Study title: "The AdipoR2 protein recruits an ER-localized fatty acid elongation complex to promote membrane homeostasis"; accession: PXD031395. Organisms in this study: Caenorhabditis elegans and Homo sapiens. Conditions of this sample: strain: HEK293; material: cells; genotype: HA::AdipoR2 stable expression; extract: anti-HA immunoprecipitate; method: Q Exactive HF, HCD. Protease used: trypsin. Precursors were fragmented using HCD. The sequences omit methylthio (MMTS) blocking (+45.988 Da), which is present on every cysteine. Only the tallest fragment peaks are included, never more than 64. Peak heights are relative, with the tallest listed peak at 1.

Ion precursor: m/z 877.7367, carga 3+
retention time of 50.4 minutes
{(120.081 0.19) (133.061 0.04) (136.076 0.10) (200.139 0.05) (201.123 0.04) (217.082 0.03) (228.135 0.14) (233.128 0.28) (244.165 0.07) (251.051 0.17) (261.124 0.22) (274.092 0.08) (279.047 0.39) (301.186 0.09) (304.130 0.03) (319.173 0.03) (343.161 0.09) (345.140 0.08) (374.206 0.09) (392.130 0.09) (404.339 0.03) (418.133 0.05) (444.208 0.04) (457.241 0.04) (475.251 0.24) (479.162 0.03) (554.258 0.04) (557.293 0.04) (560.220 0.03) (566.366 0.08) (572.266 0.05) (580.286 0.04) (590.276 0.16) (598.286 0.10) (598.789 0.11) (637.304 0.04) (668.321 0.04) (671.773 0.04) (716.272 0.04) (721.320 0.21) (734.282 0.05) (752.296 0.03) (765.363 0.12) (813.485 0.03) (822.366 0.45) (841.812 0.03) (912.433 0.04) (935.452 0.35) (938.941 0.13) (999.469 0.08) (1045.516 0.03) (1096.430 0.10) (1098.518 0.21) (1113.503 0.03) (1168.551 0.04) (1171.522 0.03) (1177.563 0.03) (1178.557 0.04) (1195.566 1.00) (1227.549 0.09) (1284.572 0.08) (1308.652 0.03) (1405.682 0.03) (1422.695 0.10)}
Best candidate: CELSSSVQTDINLPYLTMDSSGPK 99%
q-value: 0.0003
Protein match: Stress-70 protein, mitochondrial (HSPA9, P38646)
Species: Homo sapiens
Marked peaks: 1195.566 -> y11, 822.366 -> y8, 279.047 -> b2, 935.452 -> y9, 233.128 -> internal-PY-CO, 475.251 -> y5, 261.124 -> internal-PY, 1098.518 -> y10, 721.320 -> y7, 251.051 -> a2, 590.276 -> y6, 228.135 -> internal-VQ, 598.789 -> y11^2+ isotope, 598.286 -> y11^2+, 136.076 -> Y immonium, 1422.695 -> y13, 1096.430 -> b10, 301.186 -> y3, 392.130 -> b3, 343.161 -> internal-DIN, 374.206 -> internal-LPY, 345.140 -> internal-QTD, 244.165 -> y2, 200.139 -> internal-VQ-CO, 734.282 -> b7-H2O, 572.266 -> y6-H2O, 201.123 -> internal-LS, 1178.557 -> y11-H2O isotope, 444.208 -> internal-VQTD, 457.241 -> y5-H2O, 752.296 -> b7, 217.082 -> internal-TD, 1177.563 -> y11-H2O, 1308.652 -> y12, 479.162 -> b4